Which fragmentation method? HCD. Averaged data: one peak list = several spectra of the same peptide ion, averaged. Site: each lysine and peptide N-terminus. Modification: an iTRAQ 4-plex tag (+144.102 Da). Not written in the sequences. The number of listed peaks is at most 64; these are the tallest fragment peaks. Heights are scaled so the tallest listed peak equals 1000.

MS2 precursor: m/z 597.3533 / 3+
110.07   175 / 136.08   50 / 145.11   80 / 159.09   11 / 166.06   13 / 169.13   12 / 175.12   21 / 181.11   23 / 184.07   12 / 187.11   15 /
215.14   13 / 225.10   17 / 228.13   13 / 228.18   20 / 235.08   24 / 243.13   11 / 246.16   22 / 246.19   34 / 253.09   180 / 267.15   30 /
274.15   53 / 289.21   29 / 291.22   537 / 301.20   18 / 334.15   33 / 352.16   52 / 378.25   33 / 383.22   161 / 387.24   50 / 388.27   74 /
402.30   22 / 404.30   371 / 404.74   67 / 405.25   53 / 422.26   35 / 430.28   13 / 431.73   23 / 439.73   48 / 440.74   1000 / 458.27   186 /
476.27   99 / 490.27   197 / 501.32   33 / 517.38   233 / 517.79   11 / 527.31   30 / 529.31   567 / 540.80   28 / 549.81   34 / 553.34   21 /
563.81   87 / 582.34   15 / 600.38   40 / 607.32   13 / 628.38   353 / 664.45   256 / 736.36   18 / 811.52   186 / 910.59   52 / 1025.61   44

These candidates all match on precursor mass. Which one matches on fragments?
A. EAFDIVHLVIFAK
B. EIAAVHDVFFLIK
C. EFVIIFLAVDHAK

EIAAVHDVFFLIK, choice B. Matched b and y ion counts: 2 for A, 16 for B and 2 for C.

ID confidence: 99%
Annotated peaks:
b7 2+: 440.74
b4: 529.31
y1: 291.22
y2: 404.30
b5: 628.38
y4: 664.45
y3: 517.38
b8 2+: 490.27
b3: 458.27
y5: 811.52
int HD: 253.09
imm. H: 110.07
b6 2+: 383.22
b9 2+: 563.81
intact tag: 145.11
b1: 274.15
int VHD: 352.16
y6: 910.59
b2: 387.24
y7: 1025.61
a5: 600.38
a4: 501.32
b7-H2O 2+: 431.73
a1: 246.16
int HD-CO: 225.10
a3: 430.28